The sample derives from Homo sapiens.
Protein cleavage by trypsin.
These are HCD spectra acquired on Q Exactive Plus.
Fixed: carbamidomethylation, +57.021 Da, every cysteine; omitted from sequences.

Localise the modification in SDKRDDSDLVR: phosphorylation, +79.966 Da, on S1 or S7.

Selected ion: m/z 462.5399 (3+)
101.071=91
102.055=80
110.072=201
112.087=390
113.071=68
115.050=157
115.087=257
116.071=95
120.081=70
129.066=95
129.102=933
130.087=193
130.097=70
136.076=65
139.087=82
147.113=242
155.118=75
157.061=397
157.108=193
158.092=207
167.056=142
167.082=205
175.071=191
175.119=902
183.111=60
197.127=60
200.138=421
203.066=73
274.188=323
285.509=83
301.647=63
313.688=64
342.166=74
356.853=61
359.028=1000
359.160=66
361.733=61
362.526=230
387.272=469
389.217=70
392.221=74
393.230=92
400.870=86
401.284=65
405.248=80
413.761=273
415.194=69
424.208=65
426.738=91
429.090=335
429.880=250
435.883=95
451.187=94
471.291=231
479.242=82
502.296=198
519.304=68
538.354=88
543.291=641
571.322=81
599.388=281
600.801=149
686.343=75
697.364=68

Evidence: b2 at 203.066, b5^2 at 301.647 and b6^2 at 359.160. Fits S7. Does not fit S1. The modification is located at S7, i.e. SDKRDDS(+79.97)DLVR.

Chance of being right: 99%
Explained peaks:
- 175.119: y1
- 543.291: y9-98^2
- 387.272: y3
- 112.087: immonium R-17
- 274.188: y2
- 429.880: precursor-98^3
- 158.092: y1-17
- 502.296: y4
- 157.108: y1-18
- 175.071: a2
- 600.801: y10-98^2
- 451.187: b8-98^2
- 479.242: y8-98^2
- 571.322: y5-98
- 686.343: y6-98
- 203.066: b2
- 359.160: b6^2
- 301.647: b5^2